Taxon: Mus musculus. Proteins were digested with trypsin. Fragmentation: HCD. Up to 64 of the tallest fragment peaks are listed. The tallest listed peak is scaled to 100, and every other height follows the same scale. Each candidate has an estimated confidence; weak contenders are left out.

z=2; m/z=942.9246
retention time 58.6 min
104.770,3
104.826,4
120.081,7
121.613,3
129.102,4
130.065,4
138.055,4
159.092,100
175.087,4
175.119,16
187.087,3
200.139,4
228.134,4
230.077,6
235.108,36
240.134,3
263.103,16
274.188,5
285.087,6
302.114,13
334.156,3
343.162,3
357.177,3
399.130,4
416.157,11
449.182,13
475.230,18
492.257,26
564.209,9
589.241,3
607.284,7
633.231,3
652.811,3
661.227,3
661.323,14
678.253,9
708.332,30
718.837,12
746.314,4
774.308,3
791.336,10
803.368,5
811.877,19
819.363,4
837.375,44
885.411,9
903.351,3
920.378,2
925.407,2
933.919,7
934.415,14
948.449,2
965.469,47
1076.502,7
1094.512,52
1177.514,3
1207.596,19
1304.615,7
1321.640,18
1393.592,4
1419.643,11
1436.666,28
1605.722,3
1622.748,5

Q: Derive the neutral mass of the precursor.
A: Evaluating 2 × (m/z − 1.00728) gives 1883.835 Da.

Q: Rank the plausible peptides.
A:
1. DFWDNLEKETDW(+31.99)VR (90%)

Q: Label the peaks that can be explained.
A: y1+ at 175.119 | y2+ at 274.188 | y3+ at 492.257 | y4+ at 607.284 | y5+ at 708.332 | y6+ at 837.375 | y7+ at 965.469 | y8+ at 1094.512 | y9+ at 1207.596 | y10+ at 1321.640 | y10++ at 661.323 | y11+ at 1436.666 | y11++ at 718.837 | y12+ at 1622.748 | y12++ at 811.877 | y13++ at 885.411 | b2+ at 263.103 | b3+ at 449.182 | b4+ at 564.209 | b5+ at 678.253 | b6+ at 791.336 | b7+ at 920.378 | b9+ at 1177.514 | b11+ at 1393.592 | y3-NH3+ at 475.230 | y6-H2O+ at 819.363 | y7-NH3+ at 948.449 | y8-H2O+ at 1076.502 | y10-NH3+ at 1304.615 | y10-NH3++ at 652.811 | y11-NH3+ at 1419.643 | y12-NH3+ at 1605.722 | y12-NH3++ at 803.368 | b5-NH3+ at 661.227 | b6-NH3+ at 774.308 | b7-NH3+ at 903.351 | a2+ at 235.108 | precursor-H2O++ at 933.919 | precursor-NH3++ at 934.415 | internal NL-CO at 200.139 | internal NL at 228.134 | internal DN at 230.077 | internal WD at 302.114 | internal FW at 334.156 | internal DNL at 343.162 | internal NLE at 357.177 | internal WDN at 416.157 | imm(F) at 120.081 | imm(W) at 159.092